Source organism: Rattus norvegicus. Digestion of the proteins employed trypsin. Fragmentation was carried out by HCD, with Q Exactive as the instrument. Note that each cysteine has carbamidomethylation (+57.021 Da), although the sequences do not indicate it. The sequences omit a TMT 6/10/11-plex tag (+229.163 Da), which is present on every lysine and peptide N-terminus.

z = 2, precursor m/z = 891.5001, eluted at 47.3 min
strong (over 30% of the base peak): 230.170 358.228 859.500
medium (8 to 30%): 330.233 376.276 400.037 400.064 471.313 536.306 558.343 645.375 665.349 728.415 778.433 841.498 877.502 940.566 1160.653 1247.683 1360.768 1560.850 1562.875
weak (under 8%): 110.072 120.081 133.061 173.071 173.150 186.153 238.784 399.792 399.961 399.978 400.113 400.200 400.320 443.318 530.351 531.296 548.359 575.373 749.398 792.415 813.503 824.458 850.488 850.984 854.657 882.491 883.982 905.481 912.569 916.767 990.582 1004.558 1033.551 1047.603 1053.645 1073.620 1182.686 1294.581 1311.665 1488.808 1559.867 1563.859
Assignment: QLSSM[Oxidation]LVLECK
Assignment confidence: 99%
PTMs: oxidation on M5
Molecular formula: C71[13C]8H138N16[15N]2O23S2
Theoretical neutral mass: 1780.9833 Da
Precursor mass error: +1.3 ppm
Bonds covered: 10 of 10
Neutral mass: 1780.986 Da
Annotation:
376.276 → y1
536.306 → y2
665.349 → y3
778.433 → y4
877.502 → y5
990.582 → y6
358.228 → b1
471.313 → b2
558.343 → b3
645.375 → b4
792.415 → b5
1004.558 → b7
859.500 → y5-H2O
1073.620 → y7-CH4SO
1160.653 → y8-CH4SO
1247.683 → y9-CH4SO
1360.768 → y10-CH4SO
728.415 → b5-CH4SO
841.498 → b6-CH4SO
940.566 → b7-CH4SO
1053.645 → b8-CH4SO
1182.686 → b9-CH4SO
330.233 → a1
443.318 → a2
530.351 → a3
882.491 → precursor-H2O^2+
230.170 → tag ion